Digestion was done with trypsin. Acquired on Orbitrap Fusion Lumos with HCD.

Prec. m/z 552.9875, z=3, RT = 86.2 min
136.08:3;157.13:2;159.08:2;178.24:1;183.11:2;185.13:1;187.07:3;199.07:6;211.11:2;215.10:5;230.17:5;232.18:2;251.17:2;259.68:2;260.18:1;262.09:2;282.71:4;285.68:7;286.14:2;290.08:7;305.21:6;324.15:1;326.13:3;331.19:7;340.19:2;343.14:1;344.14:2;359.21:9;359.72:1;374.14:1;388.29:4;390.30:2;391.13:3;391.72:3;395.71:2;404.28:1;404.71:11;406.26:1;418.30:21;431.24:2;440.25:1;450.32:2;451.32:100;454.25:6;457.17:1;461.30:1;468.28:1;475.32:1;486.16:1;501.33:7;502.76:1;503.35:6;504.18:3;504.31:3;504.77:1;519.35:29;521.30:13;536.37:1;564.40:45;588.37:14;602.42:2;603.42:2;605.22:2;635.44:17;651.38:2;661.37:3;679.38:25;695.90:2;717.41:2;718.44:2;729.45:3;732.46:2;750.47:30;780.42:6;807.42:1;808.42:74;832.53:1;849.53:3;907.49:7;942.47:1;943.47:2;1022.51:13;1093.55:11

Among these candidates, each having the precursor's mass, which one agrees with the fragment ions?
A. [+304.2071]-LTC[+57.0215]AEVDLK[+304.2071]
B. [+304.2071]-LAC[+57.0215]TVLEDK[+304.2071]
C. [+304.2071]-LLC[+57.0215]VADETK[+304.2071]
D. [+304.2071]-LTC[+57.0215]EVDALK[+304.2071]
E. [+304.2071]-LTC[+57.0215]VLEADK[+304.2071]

D - [+304.2071]-LTC[+57.0215]EVDALK[+304.2071]. Matched b and y ions by option: 7 for A, 2 for B, 2 for C, 13 for D and 4 for E.

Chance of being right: 0.99
Assigned peaks: 157.13 AL-CO internal, 159.08 DA-CO internal, 185.13 AL internal, 187.07 DA internal, 215.10 VD internal, 262.09 TC[+57.0215] internal, 282.71 y2++, 286.14 VDA internal, 290.08 C[+57.0215]E internal, 305.21 cleaved tag, 326.13 EVD-H2O internal, 344.14 EVD internal, 390.30 a1, 391.13 TC[+57.0215]E internal, 418.30 b1, 451.32 y1, 501.33 b2-H2O, 504.18 C[+57.0215]EVD internal, 519.35 b2, 564.40 y2, 635.44 y3, 651.38 a3, 661.37 b3-H2O, 679.38 b3, 732.46 y4-H2O, 750.47 y4, 780.42 a4, 808.42 b4, 849.53 y5, 907.49 b5, 1022.51 b6, 1093.55 b7